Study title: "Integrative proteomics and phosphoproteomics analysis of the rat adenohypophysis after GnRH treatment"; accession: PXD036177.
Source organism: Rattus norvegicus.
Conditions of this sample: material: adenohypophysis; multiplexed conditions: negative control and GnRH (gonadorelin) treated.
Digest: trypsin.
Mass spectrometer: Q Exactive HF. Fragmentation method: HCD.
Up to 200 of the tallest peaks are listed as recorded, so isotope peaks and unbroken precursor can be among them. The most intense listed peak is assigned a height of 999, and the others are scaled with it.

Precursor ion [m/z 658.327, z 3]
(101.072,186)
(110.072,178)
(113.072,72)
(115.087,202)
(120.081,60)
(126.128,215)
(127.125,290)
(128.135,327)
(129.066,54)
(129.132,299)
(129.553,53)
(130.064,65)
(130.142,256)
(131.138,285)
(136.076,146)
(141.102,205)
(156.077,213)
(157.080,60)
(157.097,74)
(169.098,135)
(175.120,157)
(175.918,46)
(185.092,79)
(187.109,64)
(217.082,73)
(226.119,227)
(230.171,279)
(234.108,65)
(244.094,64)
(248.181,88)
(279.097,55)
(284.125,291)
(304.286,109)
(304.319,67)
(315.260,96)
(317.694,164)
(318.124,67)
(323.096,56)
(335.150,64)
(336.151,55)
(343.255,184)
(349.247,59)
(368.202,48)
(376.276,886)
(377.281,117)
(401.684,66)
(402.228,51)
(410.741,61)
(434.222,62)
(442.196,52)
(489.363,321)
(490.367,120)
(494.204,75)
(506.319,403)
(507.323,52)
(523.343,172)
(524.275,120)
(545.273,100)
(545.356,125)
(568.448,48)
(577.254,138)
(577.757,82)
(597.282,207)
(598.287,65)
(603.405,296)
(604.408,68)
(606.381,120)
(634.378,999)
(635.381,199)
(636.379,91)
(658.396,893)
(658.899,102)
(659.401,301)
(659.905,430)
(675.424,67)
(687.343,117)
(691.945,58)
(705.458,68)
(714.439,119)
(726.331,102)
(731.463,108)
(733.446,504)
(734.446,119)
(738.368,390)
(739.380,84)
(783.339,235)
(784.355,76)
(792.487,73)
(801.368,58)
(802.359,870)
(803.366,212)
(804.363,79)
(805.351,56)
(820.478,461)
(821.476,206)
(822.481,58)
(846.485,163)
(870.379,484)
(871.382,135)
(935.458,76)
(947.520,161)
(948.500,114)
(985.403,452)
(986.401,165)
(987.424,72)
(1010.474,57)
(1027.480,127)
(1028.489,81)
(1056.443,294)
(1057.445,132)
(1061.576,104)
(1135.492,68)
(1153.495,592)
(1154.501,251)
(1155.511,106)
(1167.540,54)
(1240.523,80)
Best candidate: [TMT6plex]-LYQVSPADSGEYVC[Carbamidomethyl]R (0.99)
PTMs: a TMT 6/10/11-plex tag on the N-terminus and carbamidomethylation on C14 | Calculated mass: 1971.9563 Da | Intensity explained: 52% | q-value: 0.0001
Peak labels: 101.072 [immonium Q], 126.128 [reporter ion], 127.125 [reporter ion], 128.135 [reporter ion], 129.132 [reporter ion], 130.142 [reporter ion], 131.138 [reporter ion], 136.076 [immonium Y], 141.102 [internal PA-CO], 157.097 [internal SP-CO], 169.098 [internal PA], 175.120 [y1], 185.092 [internal SP], 187.109 [internal VS], 230.171 [cleaved tag], 284.125 [internal PAD], 315.260 [a1], 318.124 [y2-NH3], 335.150 [y2], 343.255 [b1], 434.222 [y3], 506.319 [b2], 507.323 [b2+i], 577.254 [y10²⁺], 577.757 [y10²⁺+i], 597.282 [y4], 598.287 [y4+i], 606.381 [a3], 634.378 [b3], 635.381 [b3+i], 636.379 [b3+2i], 726.331 [y5], 733.446 [b4], 734.446 [b4+i], 783.339 [y6], 792.487 [a5], 820.478 [b5], 821.476 [b5+i], 822.481 [b5+2i], 870.379 [y7], 871.382 [y7+i], 985.403 [y8], 986.401 [y8+i], 1056.443 [y9], 1057.445 [y9+i], 1135.492 [y10-H2O], 1153.495 [y10], 1154.501 [y10+i], 1155.511 [y10+2i], 1240.523 [y11]